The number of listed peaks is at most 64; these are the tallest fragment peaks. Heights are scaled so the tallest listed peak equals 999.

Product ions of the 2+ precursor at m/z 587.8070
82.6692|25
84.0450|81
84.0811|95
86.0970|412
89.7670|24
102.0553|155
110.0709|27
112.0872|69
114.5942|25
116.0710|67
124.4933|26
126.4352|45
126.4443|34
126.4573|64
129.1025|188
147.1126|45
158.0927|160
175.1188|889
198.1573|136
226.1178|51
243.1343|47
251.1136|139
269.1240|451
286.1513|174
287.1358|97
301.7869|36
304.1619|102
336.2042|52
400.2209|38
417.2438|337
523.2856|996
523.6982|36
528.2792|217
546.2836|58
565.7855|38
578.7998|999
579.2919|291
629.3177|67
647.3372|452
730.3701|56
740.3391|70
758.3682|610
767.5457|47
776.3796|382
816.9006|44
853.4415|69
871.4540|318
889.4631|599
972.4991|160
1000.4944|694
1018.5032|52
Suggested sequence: ERIETELER
Match probability: 99%
Elemental formula: C48H83N15O19
Cleavages seen: 8 of 8
From protein: Myosin class II heavy chain (SMACR_05260, A0A8S8ZPH4)
Position in protein: 1482-1490
Observed mass: 1173.599 Da
Residues the ladder does not order: none
Matched peaks:
m/z 578.7998: prec-H2O++
m/z 523.2856: y8++
m/z 175.1188: y1
m/z 1000.4944: b8
m/z 758.3682: b6
m/z 889.4631: y7
m/z 647.3372: y5
m/z 269.1240: b2-NH3
m/z 86.0970: Imm-L/I
m/z 776.3796: y6
m/z 417.2438: y3
m/z 871.4540: b7
m/z 579.2919: prec-NH3++
m/z 528.2792: b4
m/z 286.1513: b2
m/z 972.4991: a8
m/z 158.0927: y1-NH3
m/z 102.0553: a1
m/z 304.1619: y2
m/z 287.1358: y2-NH3
m/z 84.0450: Imm-E-H2O
m/z 853.4415: b7-H2O
m/z 112.0872: Imm-R-NH3
m/z 546.2836: y4
m/z 730.3701: a6
m/z 243.1343: int(IE)
m/z 400.2209: y3-NH3

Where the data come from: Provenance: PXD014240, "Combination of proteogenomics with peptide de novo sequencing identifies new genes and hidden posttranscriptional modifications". The sample is from Sordaria macrospora. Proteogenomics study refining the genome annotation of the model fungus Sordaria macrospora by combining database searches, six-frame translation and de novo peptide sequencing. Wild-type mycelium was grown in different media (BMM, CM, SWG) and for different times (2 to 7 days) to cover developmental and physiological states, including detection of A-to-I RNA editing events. Digestion enzyme: trypsin.